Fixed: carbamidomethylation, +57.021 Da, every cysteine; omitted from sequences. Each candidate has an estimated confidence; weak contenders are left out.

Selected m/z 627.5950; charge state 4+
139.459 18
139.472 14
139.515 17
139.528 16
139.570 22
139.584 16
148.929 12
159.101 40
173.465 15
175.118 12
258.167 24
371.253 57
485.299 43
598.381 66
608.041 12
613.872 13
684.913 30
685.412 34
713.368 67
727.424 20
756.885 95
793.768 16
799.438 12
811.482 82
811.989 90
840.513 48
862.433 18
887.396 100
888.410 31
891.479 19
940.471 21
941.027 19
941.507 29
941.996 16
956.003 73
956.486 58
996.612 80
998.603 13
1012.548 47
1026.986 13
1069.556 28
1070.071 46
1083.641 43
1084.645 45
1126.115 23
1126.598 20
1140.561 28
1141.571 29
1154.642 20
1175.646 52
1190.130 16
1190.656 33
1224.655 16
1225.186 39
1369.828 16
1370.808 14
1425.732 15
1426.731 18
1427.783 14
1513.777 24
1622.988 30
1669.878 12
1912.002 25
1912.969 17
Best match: [Acetyl]-AQAEGAYHRPLATSRLELNLVR
Probability: 0.99
Also possible: none
Molecular formula: C109H179N35O33; Calculated mass: 2506.3405 Da; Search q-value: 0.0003; Organism: Mus musculus; Measured neutral mass: 2506.351 Da
Peak assignments:
  159.101 z1+
  175.118 y1+
  258.167 z2+
  371.253 z3+
  485.299 z4+
  598.381 z5+
  684.913 z12++
  685.412 z12++ iso1
  713.368 c13++
  727.424 z6+
  756.885 c14++
  811.482 z14++
  811.989 z14++ iso1
  840.513 z7+
  887.396 c8+
  891.479 c16++
  956.003 c17++
  996.612 z8+
  1012.548 c18++
  1069.556 c19++
  1083.641 z9+
  1084.645 z9+H+
  1126.115 c20++
  1140.561 c10+
  1141.571 c10+ iso1
  1175.646 c21++
  1369.828 z12+H+
  1425.732 c13+
  1426.731 c13+ iso1

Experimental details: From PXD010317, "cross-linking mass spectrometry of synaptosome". The sample was sourced from Mus musculus. Conditions of this sample: run type: fraction series; strain: C57BL/6; material: cerebellum; extract: synaptosome fraction; treatment: DSSO cross-linking; fraction: SCX fraction 19. Proteolytic enzyme: trypsin. Mass spectrometer: LTQ Orbitrap Elite. Fragmentation method: ETD.